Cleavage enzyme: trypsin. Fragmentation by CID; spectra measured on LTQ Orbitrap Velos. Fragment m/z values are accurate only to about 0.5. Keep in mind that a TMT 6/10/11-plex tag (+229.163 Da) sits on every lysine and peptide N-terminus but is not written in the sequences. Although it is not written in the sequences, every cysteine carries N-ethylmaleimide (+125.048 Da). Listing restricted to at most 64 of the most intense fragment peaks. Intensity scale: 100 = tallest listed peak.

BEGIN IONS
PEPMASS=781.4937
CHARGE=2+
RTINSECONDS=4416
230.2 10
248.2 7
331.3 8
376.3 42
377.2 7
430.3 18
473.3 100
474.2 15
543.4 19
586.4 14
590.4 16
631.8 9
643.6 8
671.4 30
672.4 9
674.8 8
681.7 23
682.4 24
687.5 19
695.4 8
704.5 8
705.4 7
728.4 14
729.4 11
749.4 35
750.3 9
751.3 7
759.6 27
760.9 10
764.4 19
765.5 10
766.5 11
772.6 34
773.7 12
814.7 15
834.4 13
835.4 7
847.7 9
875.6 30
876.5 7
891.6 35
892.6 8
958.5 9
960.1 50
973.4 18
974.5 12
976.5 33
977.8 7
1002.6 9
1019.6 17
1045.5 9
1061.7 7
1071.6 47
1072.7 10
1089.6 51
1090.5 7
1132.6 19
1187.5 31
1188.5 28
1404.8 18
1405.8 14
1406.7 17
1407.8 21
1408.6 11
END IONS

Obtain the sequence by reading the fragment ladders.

The neutral mass calculated from the precursor m/z 781.4937 and charge 2+ is 1560.973 Da.

y series, reading in from the C-terminus, initial value water plus a proton (19.018):
y1 376.3: +357.3 = K(+229.16)
y2 473.3: +97.0 = P
y3 586.4: +113.1 = L/I
y4 687.5: +101.1 = T
y5 834.4: +146.9 = F
y6 891.6: +57.2 = G
y7 1019.6: +128.0 = Q
y8 1132.6: +113.0 = L/I
Intact peptide (MH+) less the final y ion: 429.4 = a gap consistent with A + E, or L/I + S, or T + V, after taking off the terminal +229.16

b series, N-terminal residue first, counted from a proton (1.007):
b1 331.3: +330.3 = T with the terminal +229.16
b2 430.3: +99.0 = V
b3 543.4: +113.1 = L/I
b4 671.4: +128.0 = Q
b5 728.4: +57.0 = G
b6 875.6: +147.2 = F
b7 976.5: +100.9 = T
b8 1089.6: +113.1 = L/I
From: last b ion; to: whole peptide (MH+ - H2O); difference: 454.4 = a gap consistent with K(+229.16) + P

Matched to TVLQGFTIPK, 1560.965 Da calc. Note that the steps do not separate L from I.

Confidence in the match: 0.99
Fragment annotation:
376.3 y1
473.3 y2
586.4 y3
687.5 y4
834.4 y5
891.6 y6
1019.6 y7
1132.6 y8
331.3 b1
430.3 b2
543.4 b3
671.4 b4
728.4 b5
875.6 b6
976.5 b7
1089.6 b8
1002.6 y7-NH3
958.5 b7-H2O
1071.6 b8-H2O
1061.7 a8
772.6 precursor-H2O++
377.2 y1 isotope
474.2 y2 isotope
672.4 b4 isotope
835.4 y5 isotope
876.5 b6 isotope
892.6 y6 isotope
1072.7 b8-H2O isotope
1090.5 b8 isotope